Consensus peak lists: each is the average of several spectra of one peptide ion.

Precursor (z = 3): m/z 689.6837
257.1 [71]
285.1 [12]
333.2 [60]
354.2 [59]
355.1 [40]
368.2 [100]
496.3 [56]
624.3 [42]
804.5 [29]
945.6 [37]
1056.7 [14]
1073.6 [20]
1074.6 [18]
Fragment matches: 257.1 b2 | 333.2 y2 | 368.2 b3-NH3 | 496.3 b4-NH3 | 624.3 b5-NH3 or b11-H2O^2 | 945.6 y10 | 1056.7 y11-NH3 | 1073.6 y11
Best candidate: QQQQQQPQQAAAAATGVWK
Chance of being right: 60%
Other possibilities: none of these (confidence 40%)

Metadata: This one is from Zea mays. Dissociation method: HCD. The fragment scans are low resolution (about ±0.5 m/z).